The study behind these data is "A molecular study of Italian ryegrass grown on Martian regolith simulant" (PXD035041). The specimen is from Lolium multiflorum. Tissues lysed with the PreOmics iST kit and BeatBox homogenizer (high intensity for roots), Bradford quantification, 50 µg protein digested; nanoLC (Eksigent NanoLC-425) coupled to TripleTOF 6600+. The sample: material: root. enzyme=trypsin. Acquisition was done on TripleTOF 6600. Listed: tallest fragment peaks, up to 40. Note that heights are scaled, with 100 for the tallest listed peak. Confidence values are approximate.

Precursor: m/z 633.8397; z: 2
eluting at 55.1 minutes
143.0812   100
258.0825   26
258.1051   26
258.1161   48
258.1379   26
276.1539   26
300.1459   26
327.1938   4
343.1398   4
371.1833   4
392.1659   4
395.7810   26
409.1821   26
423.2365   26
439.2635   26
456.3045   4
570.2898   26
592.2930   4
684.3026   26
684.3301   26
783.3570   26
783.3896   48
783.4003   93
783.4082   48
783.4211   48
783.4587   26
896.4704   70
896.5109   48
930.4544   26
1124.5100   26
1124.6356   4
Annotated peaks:
276.1539  y2 +EK
423.2365  y3 +F
570.2898  y4 +F
684.3301  y5 +N
783.4003  y6 +V
896.4704  y7 +L
143.0812  b2 +AA
258.1051  b3 +D
371.1833  b4 +I
258.1379  y2-H2O
409.1821  int NFF
Call: AADILVNFFEK - 99%
Modified residues: none | Theoretical neutral mass: 1265.6656 Da | Precursor mass error: -0.6 ppm | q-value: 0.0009 | Species: Lolium multiflorum | Precursor neutral mass: 1265.665 Da | Stretches of unproven order: E10-K11